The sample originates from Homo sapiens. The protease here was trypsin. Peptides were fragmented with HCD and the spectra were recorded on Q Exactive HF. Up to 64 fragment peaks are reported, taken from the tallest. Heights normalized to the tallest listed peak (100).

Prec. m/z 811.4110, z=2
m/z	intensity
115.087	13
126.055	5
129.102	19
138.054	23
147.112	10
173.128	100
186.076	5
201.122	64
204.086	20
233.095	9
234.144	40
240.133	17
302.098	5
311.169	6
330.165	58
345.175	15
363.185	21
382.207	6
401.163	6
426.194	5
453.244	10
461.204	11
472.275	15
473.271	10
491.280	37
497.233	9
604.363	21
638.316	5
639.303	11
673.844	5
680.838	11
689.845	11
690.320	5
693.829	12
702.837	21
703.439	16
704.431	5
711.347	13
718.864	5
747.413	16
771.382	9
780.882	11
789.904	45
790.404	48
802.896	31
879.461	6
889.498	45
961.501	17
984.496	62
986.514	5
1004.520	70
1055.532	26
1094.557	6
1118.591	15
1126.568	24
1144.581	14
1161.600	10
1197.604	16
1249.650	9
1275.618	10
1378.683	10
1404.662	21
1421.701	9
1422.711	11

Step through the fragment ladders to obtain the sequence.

The neutral mass of the precursor (m/z 811.4110, 2+) is 1620.807 Da.

y series, read from the C-terminus, beginning at water plus a proton (19.018):
y1 147.112: +128.094 = K
y2 234.144: +87.032 = S
y3 363.185: +129.041 = E
y4 491.280: +128.095 = K
y5 604.363: +113.083 = L/I
y6 703.439: +99.076 = V
y8 889.498: +186.059 = maybe A + D, or E + G; order not shown
y9 1004.520: +115.022 = D
y10 1161.600: +157.080 = R(+0.98)
y12 1421.701: +260.101 = maybe E + M, or L/I + M(+15.99), or P + Y; order not shown
Step from the last y ion to MH+: 200.11 = maybe L/I + S, or T + V; order not shown

We read the b series from the N-terminus, starting from a proton (1.007):
b2 201.122: +200.115 = maybe L/I + S, or T + V; order not shown
b3 330.165: +129.043 = E
b4 461.204: +131.039 = M

What the steps support is {200.115}EMR(+0.98)D{186.059}VLKESK; they leave the rest open. L stands for leucine or isoleucine, which have the same mass.

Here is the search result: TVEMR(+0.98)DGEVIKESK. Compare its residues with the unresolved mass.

- TV: calculated 200.116, observed 200.115
- GE: calculated 186.064, observed 186.059
Whole peptide: calculated 1620.803 Da, measured 1620.807.

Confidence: 90%
Explained peaks:
y1-H2O: 129.102
y1: 147.112
a2: 173.128
b2: 201.122
y2: 234.144
internal DGE: 302.098
b3: 330.165
y3-H2O: 345.175
y3: 363.185
internal DGEV: 401.163
b4: 461.204
y4-H2O: 473.271
y4: 491.280
y5: 604.363
y11-NH3++: 638.316
y12-NH3++: 702.837
y6: 703.439
y12++: 711.347
precursor-NH3++: 802.896
y8: 889.498
y9-H2O: 986.514
y9: 1004.520
y10-NH3: 1144.581
y10: 1161.600
y11-NH3: 1275.618
y12-NH3: 1404.662
y12: 1421.701
y12 isotope: 1422.711